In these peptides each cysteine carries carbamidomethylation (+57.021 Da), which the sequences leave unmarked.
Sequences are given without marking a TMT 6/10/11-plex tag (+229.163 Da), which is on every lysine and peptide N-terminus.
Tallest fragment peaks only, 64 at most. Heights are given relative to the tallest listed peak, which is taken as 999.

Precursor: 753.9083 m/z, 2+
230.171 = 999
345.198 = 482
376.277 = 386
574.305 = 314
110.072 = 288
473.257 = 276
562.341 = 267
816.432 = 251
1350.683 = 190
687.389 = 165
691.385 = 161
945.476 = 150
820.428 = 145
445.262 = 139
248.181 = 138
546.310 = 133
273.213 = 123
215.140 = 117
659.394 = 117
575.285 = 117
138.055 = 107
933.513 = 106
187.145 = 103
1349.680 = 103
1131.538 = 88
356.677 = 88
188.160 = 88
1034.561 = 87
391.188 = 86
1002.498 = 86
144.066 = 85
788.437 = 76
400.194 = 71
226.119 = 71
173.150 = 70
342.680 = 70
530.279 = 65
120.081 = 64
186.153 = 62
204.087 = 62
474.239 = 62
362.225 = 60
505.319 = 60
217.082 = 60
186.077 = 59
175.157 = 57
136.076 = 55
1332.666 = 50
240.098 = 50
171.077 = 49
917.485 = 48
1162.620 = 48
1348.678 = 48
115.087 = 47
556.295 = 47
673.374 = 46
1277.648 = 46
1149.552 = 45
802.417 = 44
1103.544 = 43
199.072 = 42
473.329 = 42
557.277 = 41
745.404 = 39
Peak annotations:
376.277  y1
505.319  y2
562.341  y3
691.385  y4
820.428  y5
933.513  y6
1034.561  y7
1162.620  y8
345.198  b1
473.257  b2
574.305  b3
687.389  b4
816.432  b5
945.476  b6
1002.498  b7
1131.538  b8
673.374  y4-H2O
802.417  y5-H2O
556.295  b3-H2O
557.277  b3-NH3
445.262  a2
546.310  a3
659.394  a4
788.437  a5
917.485  a6
1103.544  a8
187.145  internal TL-CO
215.140  internal TL
230.171  cleaved tag
Possible identities:
* N[+0.9840]QTLQ[+0.9840]EGEK | 99%
Explained intensity: 65%
Protein match: Vitamin K-dependent gamma-carboxylase (Ggcx, Q9QYC7)
Organism: Mus musculus
Residues whose order the peaks leave open: none

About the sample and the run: Sample species: Mus musculus. Sample conditions: strain: C57BL/6J; material: pancreatic islets.